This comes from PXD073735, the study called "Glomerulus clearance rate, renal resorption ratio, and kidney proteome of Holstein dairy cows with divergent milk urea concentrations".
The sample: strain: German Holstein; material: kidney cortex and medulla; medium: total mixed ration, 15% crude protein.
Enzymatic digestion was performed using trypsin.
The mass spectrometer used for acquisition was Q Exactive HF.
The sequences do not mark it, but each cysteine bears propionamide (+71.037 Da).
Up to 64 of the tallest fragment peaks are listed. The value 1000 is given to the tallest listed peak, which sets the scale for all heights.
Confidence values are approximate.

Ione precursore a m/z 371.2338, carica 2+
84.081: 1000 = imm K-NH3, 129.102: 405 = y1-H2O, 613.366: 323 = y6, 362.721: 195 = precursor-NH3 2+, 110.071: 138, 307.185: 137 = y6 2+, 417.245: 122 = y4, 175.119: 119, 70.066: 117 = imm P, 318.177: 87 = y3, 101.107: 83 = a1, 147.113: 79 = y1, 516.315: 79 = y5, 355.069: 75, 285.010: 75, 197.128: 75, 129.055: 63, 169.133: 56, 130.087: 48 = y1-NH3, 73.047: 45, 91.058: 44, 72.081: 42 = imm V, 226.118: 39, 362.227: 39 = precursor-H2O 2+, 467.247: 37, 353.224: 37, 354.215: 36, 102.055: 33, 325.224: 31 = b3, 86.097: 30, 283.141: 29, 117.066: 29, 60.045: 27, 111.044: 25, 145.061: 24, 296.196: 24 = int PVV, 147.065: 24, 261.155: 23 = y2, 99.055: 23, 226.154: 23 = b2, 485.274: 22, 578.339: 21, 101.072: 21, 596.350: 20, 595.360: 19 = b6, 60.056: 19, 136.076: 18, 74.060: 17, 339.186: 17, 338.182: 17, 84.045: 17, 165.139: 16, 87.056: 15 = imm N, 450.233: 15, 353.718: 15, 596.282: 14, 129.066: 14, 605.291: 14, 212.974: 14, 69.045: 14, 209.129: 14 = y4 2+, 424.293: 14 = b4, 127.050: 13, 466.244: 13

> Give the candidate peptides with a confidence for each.
KPVVGNK
Confidence: confident, 99%

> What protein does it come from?
Large ribosomal subunit protein uL4 (RPL4, Q58DW0), residues 371 to 377 (other genes whose proteins hold it: 1).

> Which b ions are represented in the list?
b2, b3, b4 and b6.

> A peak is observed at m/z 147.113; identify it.
The signal at m/z 147.113 corresponds to y1, namely the last residue (K), charge 1+.